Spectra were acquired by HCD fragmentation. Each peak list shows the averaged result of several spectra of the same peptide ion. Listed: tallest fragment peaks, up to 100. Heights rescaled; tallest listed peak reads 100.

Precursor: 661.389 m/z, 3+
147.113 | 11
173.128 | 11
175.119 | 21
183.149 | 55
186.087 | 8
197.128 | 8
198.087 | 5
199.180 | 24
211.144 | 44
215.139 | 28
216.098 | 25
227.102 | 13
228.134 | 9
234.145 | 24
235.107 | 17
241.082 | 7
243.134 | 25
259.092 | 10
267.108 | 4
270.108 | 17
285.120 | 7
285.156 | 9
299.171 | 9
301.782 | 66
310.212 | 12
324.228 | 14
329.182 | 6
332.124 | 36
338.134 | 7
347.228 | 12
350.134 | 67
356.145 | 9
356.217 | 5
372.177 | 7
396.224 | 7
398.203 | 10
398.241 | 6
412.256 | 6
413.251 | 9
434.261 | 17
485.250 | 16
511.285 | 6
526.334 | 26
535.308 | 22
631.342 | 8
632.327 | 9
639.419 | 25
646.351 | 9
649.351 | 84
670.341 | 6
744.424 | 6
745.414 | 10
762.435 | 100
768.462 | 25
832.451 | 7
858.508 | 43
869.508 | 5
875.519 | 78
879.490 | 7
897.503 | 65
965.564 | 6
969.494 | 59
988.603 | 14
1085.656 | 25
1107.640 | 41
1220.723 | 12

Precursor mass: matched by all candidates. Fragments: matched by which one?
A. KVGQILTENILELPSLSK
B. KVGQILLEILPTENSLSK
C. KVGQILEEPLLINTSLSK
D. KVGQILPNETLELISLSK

C (KVGQILEEPLLINTSLSK).

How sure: 99%
Annotated peaks: 147.11: y1, 234.15: y2, 347.23: y3, 434.26: y4, 535.31: y5, 649.35: y6, 762.44: y7, 875.52: y8, 988.60: y9, 1085.66: y10, 413.25: b4, 526.33: b5, 639.42: b6, 768.46: b7, 897.50: b8, 1107.64: b10, 1220.72: b11, 631.34: y6-H2O, 632.33: y6-NH3, 744.42: y7-H2O, 745.41: y7-NH3, 211.14: b2-NH3, 396.22: b4-NH3, 879.49: b8-H2O, 869.51: a8, 186.09: int. GQ, 198.09: int. NT-H2O, 215.14: int. LE-CO, 216.10: int. NT, 227.10: int. EP, 228.13: int. IN, 241.08: int. EE-H2O, 243.13: int. LE, 259.09: int. EE, 285.16: int. VGQ, 299.17: int. GQI, 324.23: int. PLL, 329.18: int. INT, 338.13: int. EEP-H2O, 356.15: int. EEP, 356.22: int. ILE, 372.18: int. LEE, 398.24: int. VGQI, 412.26: int. GQIL